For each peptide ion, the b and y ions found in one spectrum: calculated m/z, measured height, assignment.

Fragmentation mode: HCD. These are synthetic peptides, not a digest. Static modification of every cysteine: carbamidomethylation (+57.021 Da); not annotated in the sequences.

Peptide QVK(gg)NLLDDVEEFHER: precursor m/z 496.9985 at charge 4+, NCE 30
175.119 7 y(1)
221.114 2 y(3)(2+)
228.134 6 b(2)
294.648 3 y(4)(2+)
304.162 11 y(2)
349.203 3 b(5)(2+)
359.169 3 y(5)(2+)
423.691 12 y(6)(2+)
441.220 18 y(3)
470.272 12 b(3)
473.225 26 y(7)(2+)
530.738 23 y(8)(2+)
584.315 1 b(4)
586.620 3 y(13)(3+)
588.252 100 y(9)(2+)
619.643 1 y(14)(3+)
644.794 22 y(10)(2+)
697.399 5 b(5)
701.336 3 y(11)(2+)
717.331 33 y(5)
758.357 1 y(12)(2+)
846.374 49 y(6)
945.442 7 y(7)
1060.469 4 y(8)
1175.496 3 y(9)

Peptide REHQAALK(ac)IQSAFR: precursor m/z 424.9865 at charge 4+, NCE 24
175.119 6 y(1)
212.109 2 b(3)(2+)
276.138 8 b(4)(2+)
304.661 2 y(5)(2+)
311.656 15 b(5)(2+)
322.187 12 y(2)
326.182 22 b(8)(3+)
347.175 47 b(6)(2+)
363.877 1 b(9)(3+)
393.224 21 y(3)
403.717 35 b(7)(2+)
423.210 7 b(3)
435.574 3 b(11)(3+)
480.257 88 y(4)
488.770 100 b(8)(2+)
545.312 10 b(9)(2+)
551.268 2 b(4)
608.315 40 y(5)
622.306 4 b(5)
693.343 13 b(6)
721.399 8 y(6)
806.427 11 b(7)
976.532 5 b(8)

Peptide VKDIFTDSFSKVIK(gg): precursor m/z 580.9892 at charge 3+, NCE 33
228.171 35 b(2)
261.156 100 y(1)
343.198 39 b(3)
352.703 3 b(6)(2+)
374.240 37 y(2)
410.216 5 b(7)(2+)
453.732 6 b(8)(2+)
456.282 21 b(4)
473.308 12 y(3)
601.403 16 y(4)
603.350 26 b(5)
634.830 14 b(11)(2+)
684.364 21 b(12)(2+)
688.435 54 y(5)
704.398 7 b(6)
740.906 12 b(13)(2+)
819.425 25 b(7)
821.446 9 y(13)(2+)
835.504 17 y(6)
906.457 23 b(8)
922.536 18 y(7)
1037.563 17 y(8)
1053.525 7 b(9)
1138.610 15 y(9)
1140.557 25 b(10)
1268.652 8 b(11)
1285.679 5 y(10)
1367.721 4 b(12)

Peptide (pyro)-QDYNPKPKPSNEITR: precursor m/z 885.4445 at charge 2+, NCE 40
175.119 12 y(1)
276.167 4 y(2)
389.251 9 y(3)
390.130 4 b(3)
408.714 2 y(7)(2+)
472.762 2 y(8)(2+)
504.173 4 b(4)
518.293 3 y(4)
521.288 2 y(9)(2+)
585.336 2 y(10)(2+)
601.225 2 b(5)
632.336 3 y(5)
633.862 2 y(11)(2+)
719.368 4 y(6)
772.415 1 y(13)(2+)
816.421 47 y(7)
944.516 8 y(8)
1041.569 100 y(9)
1169.664 6 y(10)
1266.716 9 y(11)